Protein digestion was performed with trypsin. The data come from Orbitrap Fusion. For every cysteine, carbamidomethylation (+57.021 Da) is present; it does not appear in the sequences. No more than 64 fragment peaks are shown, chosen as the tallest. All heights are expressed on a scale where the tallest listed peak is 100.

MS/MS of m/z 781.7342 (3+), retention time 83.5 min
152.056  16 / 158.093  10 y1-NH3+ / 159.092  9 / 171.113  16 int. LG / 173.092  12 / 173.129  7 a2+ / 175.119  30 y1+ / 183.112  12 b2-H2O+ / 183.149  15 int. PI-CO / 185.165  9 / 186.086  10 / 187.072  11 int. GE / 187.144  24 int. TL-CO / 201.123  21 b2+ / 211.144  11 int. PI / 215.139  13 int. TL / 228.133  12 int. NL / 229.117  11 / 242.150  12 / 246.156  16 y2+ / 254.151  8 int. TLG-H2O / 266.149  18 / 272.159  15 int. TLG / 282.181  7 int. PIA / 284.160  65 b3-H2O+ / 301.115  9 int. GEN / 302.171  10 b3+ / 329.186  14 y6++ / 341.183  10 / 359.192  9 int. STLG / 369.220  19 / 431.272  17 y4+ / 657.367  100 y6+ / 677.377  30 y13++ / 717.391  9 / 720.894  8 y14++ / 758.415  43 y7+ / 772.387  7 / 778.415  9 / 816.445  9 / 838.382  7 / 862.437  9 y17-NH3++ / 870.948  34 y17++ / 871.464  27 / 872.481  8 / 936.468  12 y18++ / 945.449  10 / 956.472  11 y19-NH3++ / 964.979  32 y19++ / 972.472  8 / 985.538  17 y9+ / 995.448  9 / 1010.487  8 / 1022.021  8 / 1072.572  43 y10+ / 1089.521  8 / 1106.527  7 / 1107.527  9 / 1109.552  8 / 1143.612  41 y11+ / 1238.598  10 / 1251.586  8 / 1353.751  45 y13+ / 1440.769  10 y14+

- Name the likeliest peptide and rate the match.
  ISTLGMGENSPIASNLTPEGKAR 0.99

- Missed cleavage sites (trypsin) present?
  1, located after K21.